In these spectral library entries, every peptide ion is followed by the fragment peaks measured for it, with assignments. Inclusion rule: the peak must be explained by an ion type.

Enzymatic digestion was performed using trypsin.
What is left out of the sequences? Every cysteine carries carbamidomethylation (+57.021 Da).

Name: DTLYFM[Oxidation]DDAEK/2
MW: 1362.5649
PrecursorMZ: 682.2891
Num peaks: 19
120.08 3 imm(F)
136.08 12 imm(Y)
147.11 7 y(1)
189.08 2 a(2)
199.08 9 b(2)-18
312.16 46 b(3)-18
330.17 20 b(3)
347.19 5 y(3)
465.23 4 a(4)
493.23 11 b(4)
517.71 8 y(8)(2+)
574.25 14 y(9)(2+)
577.25 11 y(5)
724.28 26 y(6)
807.35 23 y(7)-64
871.35 87 y(7)
970.41 20 y(8)-64
1034.41 100 y(8)
1147.48 28 y(9)
Certainty: 99%

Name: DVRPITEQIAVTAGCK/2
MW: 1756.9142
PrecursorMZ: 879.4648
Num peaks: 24
307.14 21 y(2)
364.17 30 y(3)
371.21 18 b(3)
435.20 27 y(4)
470.24 5 b(8)(2+)
472.24 5 internal-ITEQ
526.80 6 b(9)(2+)
536.26 42 y(5)
562.31 9 b(10)(2+)
581.33 9 b(5)
635.31 15 y(6)
653.36 9 b(12)-18(2+)
706.36 24 y(7)
821.96 100 y(15)(2+)
930.49 6 y(9)-17
939.48 33 b(8)
947.51 6 y(9)
1024.58 12 a(9)
1052.58 24 b(9)
1123.60 42 b(10)
1222.67 47 b(11)
1323.70 23 b(12)
1387.72 27 y(13)
1394.76 21 b(13)
Certainty: 99%

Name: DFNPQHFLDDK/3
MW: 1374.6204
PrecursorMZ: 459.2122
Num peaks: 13
120.08 12 imm(F)
129.10 13 y(1)-18
235.11 100 a(2)
245.11 18 y(2)-17
262.14 35 y(2)
263.10 18 b(2)
377.17 30 y(3)
490.25 10 y(4)
637.31 30 y(5)
756.36 8 y(6)-18
774.38 57 y(6)
885.39 6 y(7)-17
1113.53 55 y(9)
Certainty: 99%

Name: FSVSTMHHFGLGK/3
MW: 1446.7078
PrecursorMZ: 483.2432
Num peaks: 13
120.08 100 imm(F)
147.12 14 y(1)
207.11 49 a(2)
521.30 20 y(5)
641.82 17 y(12)-18(2+)
658.37 35 y(6)
795.42 54 y(7)
926.48 17 y(8)
927.43 11 b(8)
1027.52 23 y(9)
1114.54 58 y(10)
1213.62 66 y(11)
1300.66 75 y(12)
Certainty: 99%

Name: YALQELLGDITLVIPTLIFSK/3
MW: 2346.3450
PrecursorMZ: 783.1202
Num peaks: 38
207.12 2 a(2)
234.15 2 y(2)
235.11 5 b(2)
294.18 6 internal-IPT-18
312.19 9 internal-IPT
348.19 3 b(3)
371.19 3 internal-LQE
381.22 10 y(3)
403.25 6 y(7)(2+)
425.28 8 internal-IPTL
476.25 5 b(4)
494.30 7 y(4)
572.34 5 internal-PTLIF
588.27 2 b(5)-17
605.30 6 b(5)
607.38 5 y(5)
659.38 2 internal-PTLIFS
690.38 2 a(6)
701.35 3 b(6)-17
708.42 5 y(6)
718.38 14 b(6)
787.46 5 y(7)-18
805.48 100 y(7)
814.43 2 b(7)-17
831.46 12 b(7)
888.48 4 b(8)
918.56 35 y(8)
985.51 3 b(9)-18
1003.51 19 b(9)
1017.63 33 y(9)
1116.60 7 b(10)
1130.71 9 y(10)
1199.64 8 b(11)-18
1217.64 11 b(11)
1231.75 8 y(11)
1312.71 7 b(12)-18
1330.72 4 b(12)
1429.78 3 b(13)
Certainty: 99%

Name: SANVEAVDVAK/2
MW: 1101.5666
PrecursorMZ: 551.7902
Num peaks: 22
131.08 8 a(2)
147.11 3 y(1)
218.15 5 y(2)
273.12 17 b(3)
286.14 7 internal-AVD
343.16 4 internal-NVE
344.19 10 a(4)
357.20 3 y(7)-18(2+)
372.19 11 b(4)
414.20 4 internal-ANVE
432.25 8 y(4)
484.21 5 b(5)-17
501.23 4 b(5)
531.31 8 y(5)
602.35 36 y(6)
713.39 9 y(7)-18
731.39 100 y(7)
830.47 22 y(8)
927.47 6 y(9)-17
944.51 36 y(9)
998.53 2 y(10)-17
1102.58 60 p
Certainty: 99%